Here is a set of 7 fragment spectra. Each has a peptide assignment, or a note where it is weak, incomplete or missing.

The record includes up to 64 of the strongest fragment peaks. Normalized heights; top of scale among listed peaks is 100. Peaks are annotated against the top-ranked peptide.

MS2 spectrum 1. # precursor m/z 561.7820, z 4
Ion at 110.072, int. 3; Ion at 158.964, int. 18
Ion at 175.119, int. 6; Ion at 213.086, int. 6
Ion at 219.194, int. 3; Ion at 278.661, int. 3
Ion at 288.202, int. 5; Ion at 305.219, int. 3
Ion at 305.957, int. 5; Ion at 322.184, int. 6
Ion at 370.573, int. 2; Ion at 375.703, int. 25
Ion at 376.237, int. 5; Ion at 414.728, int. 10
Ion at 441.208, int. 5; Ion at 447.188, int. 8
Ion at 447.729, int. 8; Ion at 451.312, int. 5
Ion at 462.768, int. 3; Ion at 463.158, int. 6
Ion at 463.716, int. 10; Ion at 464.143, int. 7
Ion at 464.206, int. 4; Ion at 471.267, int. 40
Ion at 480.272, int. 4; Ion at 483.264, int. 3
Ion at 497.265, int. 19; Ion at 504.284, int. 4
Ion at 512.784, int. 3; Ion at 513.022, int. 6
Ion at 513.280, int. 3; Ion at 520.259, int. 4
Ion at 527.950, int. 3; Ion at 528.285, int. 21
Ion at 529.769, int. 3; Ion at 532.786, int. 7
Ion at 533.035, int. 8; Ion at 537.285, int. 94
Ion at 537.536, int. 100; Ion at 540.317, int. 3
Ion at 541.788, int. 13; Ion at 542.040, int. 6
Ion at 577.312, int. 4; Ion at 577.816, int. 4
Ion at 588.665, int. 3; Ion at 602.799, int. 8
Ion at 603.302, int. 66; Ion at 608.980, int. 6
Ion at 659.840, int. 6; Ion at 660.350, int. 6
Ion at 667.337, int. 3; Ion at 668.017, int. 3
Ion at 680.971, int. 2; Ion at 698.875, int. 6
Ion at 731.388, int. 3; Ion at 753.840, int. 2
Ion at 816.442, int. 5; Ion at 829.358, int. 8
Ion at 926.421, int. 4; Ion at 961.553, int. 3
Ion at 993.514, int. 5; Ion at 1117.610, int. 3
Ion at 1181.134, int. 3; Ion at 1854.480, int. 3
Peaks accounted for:
175.119	y1 +R
322.184	y2 +F
829.358	y6
926.421	y7 +P
463.716	y7^2
520.259	y8^2 +L
375.703	b4^2
447.729	b6^2 +GS
993.514	b7 +V
497.265	b7^2
603.302	b9^2 +PD
659.840	b10^2 +L
731.388	y6-98
414.728	y7-98^2
471.267	y8-98^2
577.312	y10-98^2
698.875	y13-98^2
537.285	prec-98^4
213.086	PD internal
537.536	prec-98^4 13C
577.816	y10-98^2 13C
Match: (itraq8)-SRSDGSVPDLPPSRS(ph)FR - toss-up; (itraq8)-SRSDGSVPDLPPS(ph)RSFR - long shot
The peaks do not settle the modification site.

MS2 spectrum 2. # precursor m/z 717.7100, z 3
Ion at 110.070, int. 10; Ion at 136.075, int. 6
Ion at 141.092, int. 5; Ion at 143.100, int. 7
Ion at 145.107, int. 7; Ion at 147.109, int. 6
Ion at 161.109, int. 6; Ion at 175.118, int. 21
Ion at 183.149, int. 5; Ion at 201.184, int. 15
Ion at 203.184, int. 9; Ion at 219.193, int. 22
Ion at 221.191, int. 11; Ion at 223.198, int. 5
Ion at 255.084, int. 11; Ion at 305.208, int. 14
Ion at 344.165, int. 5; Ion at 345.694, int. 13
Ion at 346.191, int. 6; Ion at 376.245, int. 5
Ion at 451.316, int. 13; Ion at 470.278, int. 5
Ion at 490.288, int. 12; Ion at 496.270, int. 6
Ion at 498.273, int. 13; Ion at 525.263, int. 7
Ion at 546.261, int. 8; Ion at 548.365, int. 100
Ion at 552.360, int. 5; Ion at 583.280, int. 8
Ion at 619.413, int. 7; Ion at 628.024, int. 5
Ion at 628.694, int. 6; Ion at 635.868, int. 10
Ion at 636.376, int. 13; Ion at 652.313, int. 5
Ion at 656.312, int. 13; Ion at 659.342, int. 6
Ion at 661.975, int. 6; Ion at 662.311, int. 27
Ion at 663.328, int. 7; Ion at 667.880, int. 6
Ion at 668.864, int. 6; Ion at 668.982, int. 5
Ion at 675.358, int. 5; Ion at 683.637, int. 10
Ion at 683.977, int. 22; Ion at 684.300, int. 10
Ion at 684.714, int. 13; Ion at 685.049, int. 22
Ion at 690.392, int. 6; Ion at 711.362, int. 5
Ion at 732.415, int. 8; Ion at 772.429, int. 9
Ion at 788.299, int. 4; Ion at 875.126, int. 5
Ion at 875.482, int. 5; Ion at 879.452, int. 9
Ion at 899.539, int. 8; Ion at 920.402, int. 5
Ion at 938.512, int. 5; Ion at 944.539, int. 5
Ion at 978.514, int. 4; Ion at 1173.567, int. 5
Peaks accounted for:
175.118	y1 +R
546.261	y5
659.342	y6 +I
772.429	y7 +L
1173.567	y11
490.288	b2 +(itraq8)-GQ
732.415	b4 +IE
879.452	b5 +M(ox)
978.514	b6 +V
305.208	tag ion
Match: (itraq8)-GQIEM(ox)VNDTALIQAGDR - very likely
Monoisotopic mass: 2150.0944 Da
Precursor error: +6.4 ppm
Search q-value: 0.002

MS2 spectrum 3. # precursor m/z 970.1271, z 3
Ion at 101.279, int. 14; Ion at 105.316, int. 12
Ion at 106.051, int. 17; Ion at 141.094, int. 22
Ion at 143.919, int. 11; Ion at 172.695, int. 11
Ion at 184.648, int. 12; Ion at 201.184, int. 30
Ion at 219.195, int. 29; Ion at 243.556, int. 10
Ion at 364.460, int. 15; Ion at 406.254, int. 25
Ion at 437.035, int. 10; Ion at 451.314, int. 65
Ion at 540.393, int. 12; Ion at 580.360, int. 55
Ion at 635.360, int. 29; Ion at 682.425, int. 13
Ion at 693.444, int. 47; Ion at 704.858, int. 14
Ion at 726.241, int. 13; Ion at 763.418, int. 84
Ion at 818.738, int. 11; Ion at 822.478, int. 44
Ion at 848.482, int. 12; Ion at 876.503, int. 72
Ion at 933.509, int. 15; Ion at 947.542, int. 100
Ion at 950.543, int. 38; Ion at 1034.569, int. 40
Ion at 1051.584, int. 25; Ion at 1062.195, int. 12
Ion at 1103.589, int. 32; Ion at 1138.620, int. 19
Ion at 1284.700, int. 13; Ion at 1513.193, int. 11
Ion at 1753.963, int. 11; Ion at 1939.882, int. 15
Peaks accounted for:
451.314	y1 +K(itraq8)
580.360	y2 +E
693.444	y3 +L
822.478	y4 +E
950.543	y5 +Q
1051.584	y6 +T
1138.620	y7 +S
406.254	b1 +(itraq8)-T
635.360	b3 +TQ
763.418	b4 +Q
876.503	b5 +L
947.542	b6 +A
1034.569	b7 +S
933.509	y5-17
1103.589	b8-18
Match: (itraq8)-TTQQLASSYS(ph)M(ox)GDSTQELEK(itraq8) - toss-up; (itraq8)-TTQQLASS(ph)YSM(ox)GDSTQELEK(itraq8) - long shot
The peaks do not settle the modification site.

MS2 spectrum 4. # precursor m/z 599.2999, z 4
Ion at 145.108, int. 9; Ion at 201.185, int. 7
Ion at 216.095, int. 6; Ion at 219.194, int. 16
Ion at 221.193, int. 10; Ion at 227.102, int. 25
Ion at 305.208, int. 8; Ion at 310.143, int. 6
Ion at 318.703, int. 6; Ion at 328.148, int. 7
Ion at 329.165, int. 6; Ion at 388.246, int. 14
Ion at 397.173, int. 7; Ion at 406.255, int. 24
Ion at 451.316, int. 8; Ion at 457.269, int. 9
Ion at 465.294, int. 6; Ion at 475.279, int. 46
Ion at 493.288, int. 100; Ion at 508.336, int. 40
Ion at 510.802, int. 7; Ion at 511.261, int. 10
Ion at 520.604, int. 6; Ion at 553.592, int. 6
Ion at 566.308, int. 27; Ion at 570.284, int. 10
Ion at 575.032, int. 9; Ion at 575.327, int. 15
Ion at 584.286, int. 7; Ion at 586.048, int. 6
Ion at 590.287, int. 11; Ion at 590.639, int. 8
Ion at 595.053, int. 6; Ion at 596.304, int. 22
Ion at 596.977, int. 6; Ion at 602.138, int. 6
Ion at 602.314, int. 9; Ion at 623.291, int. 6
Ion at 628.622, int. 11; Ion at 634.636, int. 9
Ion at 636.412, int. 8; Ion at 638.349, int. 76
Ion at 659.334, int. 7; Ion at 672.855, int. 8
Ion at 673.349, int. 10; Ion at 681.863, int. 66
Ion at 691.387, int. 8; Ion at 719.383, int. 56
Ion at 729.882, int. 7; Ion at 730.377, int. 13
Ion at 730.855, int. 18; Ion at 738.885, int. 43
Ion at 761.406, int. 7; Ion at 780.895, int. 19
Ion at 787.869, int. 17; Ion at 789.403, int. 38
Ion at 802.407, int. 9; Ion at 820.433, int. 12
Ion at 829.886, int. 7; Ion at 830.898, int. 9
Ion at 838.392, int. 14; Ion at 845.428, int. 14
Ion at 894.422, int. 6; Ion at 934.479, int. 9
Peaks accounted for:
451.316	y1 +K(itraq8)
508.336	y2 +G
318.703	y3^2 +Q
510.802	y6^2 +RDL
575.327	y7^2 +E
730.855	y10^2 +SGS(ph)
787.869	y11^2 +N
838.392	y12^2 +T
634.636	y14^3 +PE
406.255	b1 +(itraq8)-T
493.288	b2 +S
719.383	b4 +PE
820.433	b5 +T
934.479	b6 +N
638.349	y9-98^2
681.863	y10-98^2
738.885	y11-98^2
789.403	y12-98^2
829.886	y12-17^2
894.422	y13-17^2
475.279	b2-18
802.407	b5-18
830.898	b13-98^2
465.294	a2
691.387	a4
595.053	prec-17^4
216.095	TN internal
227.102	PE internal
328.148	PET internal
305.208	tag ion
Match: (itraq8)-TSPETNSGS(ph)ERDLQGK(itraq8) - near certain
Monoisotopic mass: 2393.1685 Da
Precursor error: +0.8 ppm
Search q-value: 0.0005

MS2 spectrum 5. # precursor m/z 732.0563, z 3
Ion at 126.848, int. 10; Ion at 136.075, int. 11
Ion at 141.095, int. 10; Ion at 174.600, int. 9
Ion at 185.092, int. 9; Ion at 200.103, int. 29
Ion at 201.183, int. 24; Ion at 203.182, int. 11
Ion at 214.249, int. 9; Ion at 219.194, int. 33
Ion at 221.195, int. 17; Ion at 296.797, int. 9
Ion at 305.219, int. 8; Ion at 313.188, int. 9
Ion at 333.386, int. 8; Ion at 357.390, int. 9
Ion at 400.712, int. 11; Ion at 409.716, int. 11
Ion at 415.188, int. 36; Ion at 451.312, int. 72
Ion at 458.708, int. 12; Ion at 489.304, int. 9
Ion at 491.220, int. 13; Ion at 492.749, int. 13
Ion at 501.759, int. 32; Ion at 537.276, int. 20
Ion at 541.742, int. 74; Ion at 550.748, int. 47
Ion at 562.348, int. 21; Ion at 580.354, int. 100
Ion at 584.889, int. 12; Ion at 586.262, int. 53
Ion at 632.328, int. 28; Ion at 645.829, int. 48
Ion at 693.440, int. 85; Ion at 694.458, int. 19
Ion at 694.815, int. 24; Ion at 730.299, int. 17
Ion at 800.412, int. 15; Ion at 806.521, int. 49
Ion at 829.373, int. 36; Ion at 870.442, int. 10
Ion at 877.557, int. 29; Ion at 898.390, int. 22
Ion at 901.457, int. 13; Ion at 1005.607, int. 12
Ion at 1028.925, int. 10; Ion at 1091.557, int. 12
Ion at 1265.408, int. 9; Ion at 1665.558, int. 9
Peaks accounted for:
451.312	y1 +K(itraq8)
580.354	y2 +E
693.440	y3 +L
806.521	y4 +L
877.557	y5 +A
1005.607	y6 +Q
730.299	b4
829.373	b5 +V
562.348	y2-18
632.328	b4-98
898.390	b6-18
1091.557	b9-98
Match: (itraq8)-S(ph)SGNVSTTAQALLEK(itraq8) - toss-up; (itraq8)-SS(ph)GNVSTTAQALLEK(itraq8) - toss-up
The peaks do not settle the modification site.

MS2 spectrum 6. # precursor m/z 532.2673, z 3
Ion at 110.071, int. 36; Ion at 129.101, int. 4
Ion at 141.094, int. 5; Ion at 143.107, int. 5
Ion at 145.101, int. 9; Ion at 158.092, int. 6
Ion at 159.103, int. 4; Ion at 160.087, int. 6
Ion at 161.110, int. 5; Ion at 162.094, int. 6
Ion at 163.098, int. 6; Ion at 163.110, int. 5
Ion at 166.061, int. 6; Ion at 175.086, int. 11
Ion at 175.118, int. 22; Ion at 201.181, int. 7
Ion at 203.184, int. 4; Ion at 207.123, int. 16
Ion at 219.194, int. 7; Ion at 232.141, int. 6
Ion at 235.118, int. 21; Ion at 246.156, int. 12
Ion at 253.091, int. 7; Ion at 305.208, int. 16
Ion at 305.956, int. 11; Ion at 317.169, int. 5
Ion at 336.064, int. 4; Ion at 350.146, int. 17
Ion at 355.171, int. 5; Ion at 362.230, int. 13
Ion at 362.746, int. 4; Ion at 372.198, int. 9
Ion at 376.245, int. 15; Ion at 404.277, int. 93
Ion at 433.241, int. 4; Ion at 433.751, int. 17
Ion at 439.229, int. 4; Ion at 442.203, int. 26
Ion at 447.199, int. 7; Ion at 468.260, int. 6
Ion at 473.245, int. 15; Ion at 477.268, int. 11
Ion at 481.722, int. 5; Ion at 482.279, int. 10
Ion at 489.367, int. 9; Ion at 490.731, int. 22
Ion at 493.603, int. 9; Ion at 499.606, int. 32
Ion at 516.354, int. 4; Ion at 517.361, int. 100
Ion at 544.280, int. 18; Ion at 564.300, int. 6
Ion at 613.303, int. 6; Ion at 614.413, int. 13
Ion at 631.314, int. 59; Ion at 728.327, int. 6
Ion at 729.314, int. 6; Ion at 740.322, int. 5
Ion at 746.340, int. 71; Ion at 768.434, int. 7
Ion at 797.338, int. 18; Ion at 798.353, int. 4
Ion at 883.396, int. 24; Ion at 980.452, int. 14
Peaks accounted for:
175.118	y1 +R
232.141	y2 +G
404.277	b1 +(itraq8)-V
517.361	b2 +L
614.413	b3 +P
376.245	b4^2 +H
433.751	b5^2 +D
477.268	b6^2 +S
158.092	y1-17
372.198	y4-98
473.245	y5-98
544.280	y6-98
631.314	y7-98
746.340	y8-98
883.396	y9-98
442.203	y9-98^2
980.452	y10-98
490.731	y10-98^2
468.260	b6-18^2
489.367	a2
499.606	prec-98^3
207.123	PH-28 internal
235.118	PH internal
253.091	HD internal
350.146	PHD internal
110.071	imm. H
305.208	tag ion
Match: (itraq8)-VLPHDSATAS(ph)GR - very likely; (itraq8)-VLPHDSAT(ph)ASGR - long shot
The peaks do not settle the modification site.
Monoisotopic mass: 1593.7819 Da
Precursor error: -1.1 ppm

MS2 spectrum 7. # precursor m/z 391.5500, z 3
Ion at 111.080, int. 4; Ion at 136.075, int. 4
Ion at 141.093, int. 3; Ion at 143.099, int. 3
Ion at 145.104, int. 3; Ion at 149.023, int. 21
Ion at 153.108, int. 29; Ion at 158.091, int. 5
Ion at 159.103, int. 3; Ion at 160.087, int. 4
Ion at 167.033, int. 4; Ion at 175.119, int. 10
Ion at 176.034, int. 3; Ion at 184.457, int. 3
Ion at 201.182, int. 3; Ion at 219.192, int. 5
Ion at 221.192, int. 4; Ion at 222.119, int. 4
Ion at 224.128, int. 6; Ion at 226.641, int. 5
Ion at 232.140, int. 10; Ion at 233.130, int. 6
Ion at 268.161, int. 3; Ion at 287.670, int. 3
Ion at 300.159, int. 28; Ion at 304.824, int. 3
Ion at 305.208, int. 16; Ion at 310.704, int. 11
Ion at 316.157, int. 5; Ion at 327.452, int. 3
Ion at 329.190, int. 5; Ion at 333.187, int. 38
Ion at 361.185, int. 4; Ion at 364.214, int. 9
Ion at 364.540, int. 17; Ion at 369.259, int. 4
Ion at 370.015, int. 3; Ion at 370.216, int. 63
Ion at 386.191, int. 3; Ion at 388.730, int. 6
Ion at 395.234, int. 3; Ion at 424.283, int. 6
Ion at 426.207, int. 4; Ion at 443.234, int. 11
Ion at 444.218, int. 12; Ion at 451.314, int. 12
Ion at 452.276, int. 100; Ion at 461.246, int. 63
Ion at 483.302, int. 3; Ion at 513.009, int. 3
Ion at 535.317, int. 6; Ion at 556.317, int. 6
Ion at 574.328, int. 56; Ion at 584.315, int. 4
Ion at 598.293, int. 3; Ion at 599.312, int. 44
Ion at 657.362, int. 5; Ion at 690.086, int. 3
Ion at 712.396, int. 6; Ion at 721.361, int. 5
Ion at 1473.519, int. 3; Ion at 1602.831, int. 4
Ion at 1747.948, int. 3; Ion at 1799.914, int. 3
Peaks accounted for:
175.119	y1 +R
232.140	y2 +G
333.187	y3 +T
461.246	y4 +Q
574.328	y5 +I
287.670	y5^2
721.361	y6 +M(ox)
361.185	y6^2
452.276	b1 +(itraq8)-F
599.312	b2 +M(ox)
712.396	b3 +I
158.091	y1-17
316.157	y3-17
443.234	y4-18
444.218	y4-17
222.119	y4-18^2
556.317	y5-18
657.362	y6-64
535.317	b2-64
424.283	a1
370.216	prec-64^3
Match: (itraq8)-FM(ox)IQTGR - near certain
Monoisotopic mass: 1171.6326 Da
Precursor error: -3.8 ppm
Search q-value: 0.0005

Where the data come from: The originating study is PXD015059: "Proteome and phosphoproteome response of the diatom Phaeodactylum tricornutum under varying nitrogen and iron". Material from Phaeodactylum tricornutum was analysed. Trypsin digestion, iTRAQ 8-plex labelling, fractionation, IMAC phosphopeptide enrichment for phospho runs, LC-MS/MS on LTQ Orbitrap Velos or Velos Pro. The protease used was trypsin. Mass spectrometer: LTQ Orbitrap Velos.